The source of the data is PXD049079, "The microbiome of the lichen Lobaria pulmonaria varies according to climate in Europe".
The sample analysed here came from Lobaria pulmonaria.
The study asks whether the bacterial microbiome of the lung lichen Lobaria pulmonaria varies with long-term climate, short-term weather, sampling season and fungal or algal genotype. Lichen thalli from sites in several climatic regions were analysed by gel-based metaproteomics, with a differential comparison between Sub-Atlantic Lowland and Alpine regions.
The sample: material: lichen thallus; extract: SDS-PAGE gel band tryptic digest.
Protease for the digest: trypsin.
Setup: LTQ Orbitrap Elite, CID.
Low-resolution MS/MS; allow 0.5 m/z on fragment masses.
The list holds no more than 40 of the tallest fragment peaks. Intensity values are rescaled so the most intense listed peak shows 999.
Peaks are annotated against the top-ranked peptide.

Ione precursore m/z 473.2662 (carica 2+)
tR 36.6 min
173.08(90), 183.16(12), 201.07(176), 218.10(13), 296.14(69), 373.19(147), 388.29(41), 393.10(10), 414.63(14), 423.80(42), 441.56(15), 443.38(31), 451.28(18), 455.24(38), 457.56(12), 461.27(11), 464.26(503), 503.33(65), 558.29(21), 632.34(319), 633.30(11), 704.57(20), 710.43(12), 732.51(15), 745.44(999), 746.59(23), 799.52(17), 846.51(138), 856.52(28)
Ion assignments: 388.29: y3+, 503.33: y4+, 632.34: y5+, 745.44: y6+, 373.19: y6++, 201.07: b2+, 443.38: b4+, 558.29: b5+, 856.52: y7-H2O+, 296.14: b3-H2O+, 173.08: a2+, 464.26: prec-H2O++, 633.30: y5+ M+1, 746.59: y6+ M+1
Rank 1: AEIEN(+0.98)IKK (99%)
Chemical formula: C41H72N10O15
Calculated mass: 944.5179 Da
Error: -0.0 ppm
Matched intensity: 87%
Backbone bonds with an ion: 4 of 7
Precursor neutral mass: 944.518 Da